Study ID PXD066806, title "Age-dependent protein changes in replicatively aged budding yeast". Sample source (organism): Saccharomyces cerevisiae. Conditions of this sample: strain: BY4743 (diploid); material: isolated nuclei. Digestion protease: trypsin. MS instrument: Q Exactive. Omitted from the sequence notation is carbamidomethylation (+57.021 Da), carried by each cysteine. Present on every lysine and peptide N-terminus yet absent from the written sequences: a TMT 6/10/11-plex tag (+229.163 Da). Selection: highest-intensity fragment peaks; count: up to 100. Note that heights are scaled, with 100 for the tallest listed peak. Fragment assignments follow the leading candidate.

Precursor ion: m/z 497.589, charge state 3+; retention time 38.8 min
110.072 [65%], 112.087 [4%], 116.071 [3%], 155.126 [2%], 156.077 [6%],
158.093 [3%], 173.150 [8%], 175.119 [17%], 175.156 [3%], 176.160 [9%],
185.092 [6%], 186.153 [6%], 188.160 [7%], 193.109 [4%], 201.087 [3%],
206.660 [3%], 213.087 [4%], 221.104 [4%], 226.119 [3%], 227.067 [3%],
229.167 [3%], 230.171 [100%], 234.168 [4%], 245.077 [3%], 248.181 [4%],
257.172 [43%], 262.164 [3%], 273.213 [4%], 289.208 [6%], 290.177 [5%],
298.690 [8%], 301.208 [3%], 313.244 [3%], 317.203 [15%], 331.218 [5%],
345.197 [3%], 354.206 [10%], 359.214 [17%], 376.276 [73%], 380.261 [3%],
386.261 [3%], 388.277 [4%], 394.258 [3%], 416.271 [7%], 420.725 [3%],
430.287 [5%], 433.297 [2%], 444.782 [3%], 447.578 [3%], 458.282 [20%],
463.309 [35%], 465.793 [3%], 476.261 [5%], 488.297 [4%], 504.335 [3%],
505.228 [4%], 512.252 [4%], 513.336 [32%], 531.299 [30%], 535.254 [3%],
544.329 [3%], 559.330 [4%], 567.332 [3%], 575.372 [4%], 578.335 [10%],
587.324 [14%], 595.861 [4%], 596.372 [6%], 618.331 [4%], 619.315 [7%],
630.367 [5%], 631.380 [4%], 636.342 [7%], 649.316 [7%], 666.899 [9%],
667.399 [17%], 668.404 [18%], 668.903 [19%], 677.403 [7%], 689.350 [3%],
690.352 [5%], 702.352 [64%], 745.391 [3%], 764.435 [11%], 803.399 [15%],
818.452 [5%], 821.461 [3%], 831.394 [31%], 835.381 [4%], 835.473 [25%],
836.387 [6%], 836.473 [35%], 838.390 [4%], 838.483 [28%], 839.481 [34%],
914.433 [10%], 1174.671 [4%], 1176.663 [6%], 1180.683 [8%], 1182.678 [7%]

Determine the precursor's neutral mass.
1489.745 Da, i.e. (m/z − 1.00728) × 3.

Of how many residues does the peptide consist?
Residues: 8.

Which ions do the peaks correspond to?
[(230.17, "cleaved tag"), (376.28, "y1"), (110.07, "imm. H"), (702.35, "b4"), (257.17, "y2++"), (513.34, "y2"), (831.39, "b5"), (458.28, "b2"), (359.21, "b1"), (803.40, "a5"), (587.32, "b3"), (914.43, "b6-CH4SO"), (596.37, "y3-CH4SO"), (476.26, "p-CH4SO+++"), (430.29, "a2"), (331.22, "a1"), (559.33, "a3")]

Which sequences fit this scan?
EVEDEM[Oxidation]HK
How sure: 0.99

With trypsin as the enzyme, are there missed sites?
No missed cleavages.

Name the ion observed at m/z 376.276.
mz=376.276; ion=y1; description=the last residue (K), charge 1+

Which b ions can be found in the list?
b1, b2, b3, b4 and b5.